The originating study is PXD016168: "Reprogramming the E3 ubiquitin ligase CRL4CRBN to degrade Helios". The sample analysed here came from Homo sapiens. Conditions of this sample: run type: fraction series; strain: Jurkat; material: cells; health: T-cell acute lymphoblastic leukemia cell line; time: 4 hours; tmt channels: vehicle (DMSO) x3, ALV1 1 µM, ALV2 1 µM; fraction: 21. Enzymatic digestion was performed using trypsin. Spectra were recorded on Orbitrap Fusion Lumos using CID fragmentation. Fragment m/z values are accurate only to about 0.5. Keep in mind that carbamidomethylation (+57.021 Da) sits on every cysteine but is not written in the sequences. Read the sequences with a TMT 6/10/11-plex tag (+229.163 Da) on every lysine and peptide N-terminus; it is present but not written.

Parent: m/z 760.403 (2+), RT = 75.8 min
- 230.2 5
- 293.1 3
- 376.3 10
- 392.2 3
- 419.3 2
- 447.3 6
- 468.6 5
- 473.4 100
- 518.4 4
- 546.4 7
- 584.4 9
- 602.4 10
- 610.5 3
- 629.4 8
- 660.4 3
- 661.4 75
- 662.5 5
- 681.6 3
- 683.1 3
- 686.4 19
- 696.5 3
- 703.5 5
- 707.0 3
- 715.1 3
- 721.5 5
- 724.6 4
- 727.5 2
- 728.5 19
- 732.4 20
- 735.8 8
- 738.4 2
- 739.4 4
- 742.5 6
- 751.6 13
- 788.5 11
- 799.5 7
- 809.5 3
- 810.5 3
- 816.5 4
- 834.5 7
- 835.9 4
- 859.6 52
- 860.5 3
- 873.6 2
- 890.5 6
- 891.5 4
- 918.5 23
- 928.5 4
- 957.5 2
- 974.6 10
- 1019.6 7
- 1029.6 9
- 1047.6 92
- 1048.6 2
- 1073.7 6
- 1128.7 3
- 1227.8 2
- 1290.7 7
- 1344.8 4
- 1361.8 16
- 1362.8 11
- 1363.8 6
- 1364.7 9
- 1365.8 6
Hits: {"GCVDAWEPK": 0.99}
Modified residues: only the fixed ones
Elemental formula: C62[13C]8H108N14[15N]2O19S
Explained intensity: 69%
Bonds covered: 7 of 8
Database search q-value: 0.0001
Protein: rRNA methyltransferase 3, mitochondrial (MRM3, Q9HC36)
Residues: 243-251
Taxon: Homo sapiens
Residues whose order the peaks leave open: G1-C2
Peaks accounted for: [(376.3, "y1 +K"), (473.4, "y2 +P"), (602.4, "y3 +E"), (788.5, "y4 +W"), (859.6, "y5 +A"), (974.6, "y6 +D"), (1073.7, "y7 +V"), (447.3, "b2 +GC"), (546.4, "b3 +V"), (661.4, "b4 +D"), (732.4, "b5 +A"), (918.5, "b6 +W"), (1047.6, "b7 +E"), (584.4, "y3-H2O"), (957.5, "y6-NH3"), (1029.6, "b7-H2O"), (419.3, "a2"), (518.4, "a3"), (890.5, "a6"), (1019.6, "a7"), (751.6, "precursor-H2O++"), (662.5, "b4 M+1"), (860.5, "y5 M+1"), (1048.6, "b7 M+1")]